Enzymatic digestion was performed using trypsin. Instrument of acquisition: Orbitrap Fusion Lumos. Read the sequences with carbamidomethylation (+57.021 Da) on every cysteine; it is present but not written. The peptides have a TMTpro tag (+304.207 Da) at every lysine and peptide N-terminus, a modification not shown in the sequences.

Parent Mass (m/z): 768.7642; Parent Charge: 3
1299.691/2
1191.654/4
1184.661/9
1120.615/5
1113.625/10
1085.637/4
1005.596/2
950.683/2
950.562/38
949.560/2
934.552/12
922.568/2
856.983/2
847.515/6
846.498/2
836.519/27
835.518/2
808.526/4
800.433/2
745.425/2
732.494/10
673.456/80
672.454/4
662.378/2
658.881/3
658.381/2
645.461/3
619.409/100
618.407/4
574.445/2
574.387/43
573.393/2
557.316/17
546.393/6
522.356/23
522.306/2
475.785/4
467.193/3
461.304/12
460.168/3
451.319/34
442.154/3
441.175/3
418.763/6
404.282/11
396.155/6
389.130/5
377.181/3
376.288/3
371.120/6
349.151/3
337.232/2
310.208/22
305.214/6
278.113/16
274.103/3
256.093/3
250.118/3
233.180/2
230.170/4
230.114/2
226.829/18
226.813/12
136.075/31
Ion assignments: 619.409 y3+; 673.456 b4+; 574.387 b3+; 950.562 b6+; 451.319 y1+; 136.075 Imm-Y; 836.519 b5+; 522.356 y2+; 310.208 y3++; 278.113 int YN; 461.304 b2+; 934.552 y6+; 404.282 b1+; 1113.625 b7+; 732.494 y4+; 1184.661 b8+; 305.214 tag ion; 847.515 y5+; 546.393 a3+; 1120.615 y8+; 389.130 int N[Deamidated]ASD; 1085.637 a7+; 808.526 a5+; 1191.654 y9+; 274.103 int N[Deamidated]AS; 645.461 a4+; 376.288 a1+; 377.181 int VYN; 441.175 int YNY; 349.151 int NYA; 250.118 int YN-CO; 256.093 int N[Deamidated]AS-H2O; 1005.596 y7+; 922.568 a6+; 1299.691 b9+
Peptide call: VGIVYNYAN[Deamidated]ASDLPAK
Confidence in the match: 0.99
PTMs: deamidation on N9
Theoretical neutral mass: 2303.2658 Da
Precursor error: +2.1 ppm
Explained intensity: 82%
Bond coverage: 15 of 15
Stretches of unproven order: none